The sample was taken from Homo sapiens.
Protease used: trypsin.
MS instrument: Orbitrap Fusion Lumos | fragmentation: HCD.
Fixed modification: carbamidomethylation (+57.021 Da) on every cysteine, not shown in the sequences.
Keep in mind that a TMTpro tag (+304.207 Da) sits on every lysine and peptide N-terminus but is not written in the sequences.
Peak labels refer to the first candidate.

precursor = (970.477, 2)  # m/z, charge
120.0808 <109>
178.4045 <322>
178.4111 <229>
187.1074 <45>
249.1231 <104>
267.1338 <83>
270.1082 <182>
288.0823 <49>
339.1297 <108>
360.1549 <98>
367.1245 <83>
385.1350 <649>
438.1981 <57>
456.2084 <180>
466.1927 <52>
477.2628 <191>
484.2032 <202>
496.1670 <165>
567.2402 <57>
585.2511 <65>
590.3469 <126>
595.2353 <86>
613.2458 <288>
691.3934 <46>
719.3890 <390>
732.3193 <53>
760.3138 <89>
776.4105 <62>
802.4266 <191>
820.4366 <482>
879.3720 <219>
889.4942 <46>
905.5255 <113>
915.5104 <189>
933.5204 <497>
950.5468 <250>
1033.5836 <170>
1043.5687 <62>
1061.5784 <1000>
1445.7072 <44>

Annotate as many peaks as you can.
267.1338 y2 +FT | 879.3720 y8 | 477.2628 b2 +GD | 590.3469 b3 +L | 719.3890 b4 +E | 820.4366 b5 +T | 933.5204 b6 +L | 1061.5784 b7 +Q | 1445.7072 b11 | 249.1231 y2-H2O | 802.4266 b5-H2O | 915.5104 b6-H2O | 1043.5687 b7-H2O | 691.3934 a4 | 905.5255 a6 | 1033.5836 a7 | 270.1082 int(PGD) | 288.0823 int(GDD) | 385.1350 int(PGDD) | 484.2032 int(PGDDV) | 613.2458 int(PGDDVE) | 120.0808 imm F

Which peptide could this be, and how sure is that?
1. GDLETLQPGDDVEFT | almost certain, 99%